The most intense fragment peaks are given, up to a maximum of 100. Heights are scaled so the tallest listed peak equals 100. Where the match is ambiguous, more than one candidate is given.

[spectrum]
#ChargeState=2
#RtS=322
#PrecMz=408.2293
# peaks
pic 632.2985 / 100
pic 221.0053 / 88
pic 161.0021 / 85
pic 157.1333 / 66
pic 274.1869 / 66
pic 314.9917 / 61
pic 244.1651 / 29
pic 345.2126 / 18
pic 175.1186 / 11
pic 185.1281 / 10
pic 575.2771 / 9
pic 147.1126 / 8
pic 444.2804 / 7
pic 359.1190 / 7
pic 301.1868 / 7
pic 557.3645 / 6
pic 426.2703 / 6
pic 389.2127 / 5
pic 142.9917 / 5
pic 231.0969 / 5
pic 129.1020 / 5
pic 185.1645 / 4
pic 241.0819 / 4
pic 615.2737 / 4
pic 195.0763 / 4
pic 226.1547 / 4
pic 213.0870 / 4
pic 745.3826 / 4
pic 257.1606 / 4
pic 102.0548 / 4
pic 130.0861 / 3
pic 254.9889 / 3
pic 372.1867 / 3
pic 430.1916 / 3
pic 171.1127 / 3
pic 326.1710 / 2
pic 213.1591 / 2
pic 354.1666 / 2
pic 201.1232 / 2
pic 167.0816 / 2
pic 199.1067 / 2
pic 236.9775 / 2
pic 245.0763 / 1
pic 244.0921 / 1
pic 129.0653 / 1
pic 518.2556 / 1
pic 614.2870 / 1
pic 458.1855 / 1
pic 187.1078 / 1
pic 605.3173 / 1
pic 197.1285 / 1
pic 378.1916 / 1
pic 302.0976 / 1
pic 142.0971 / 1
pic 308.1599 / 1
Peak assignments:
m/z 147.1126: y1 +K
m/z 244.1651: y2 +P
m/z 345.2126: y3 +T
m/z 444.2804: y4 +V
m/z 557.3645: y5 +I
m/z 129.1020: y1-H2O
m/z 130.0861: y1-NH3
m/z 226.1547: y2-H2O
m/z 426.2703: y4-H2O
m/z 241.0819: b2-H2O
m/z 354.1666: b3-H2O
m/z 102.0548: a1
m/z 231.0969: a2
Candidate sequences:
  EEIVTPK (confidence 0.90)
Mods: none
Molecular formula: C36H62N8O13
Monoisotopic mass: 814.4436 Da
Error: +0.5 ppm
Matched intensity: 15%
Bonds covered: 5 of 6
Observed mass: 814.444 Da

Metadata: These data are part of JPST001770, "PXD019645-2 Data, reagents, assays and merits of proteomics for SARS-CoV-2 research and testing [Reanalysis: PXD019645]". enzyme=trypsin. Spectrometer: Orbitrap Fusion Lumos.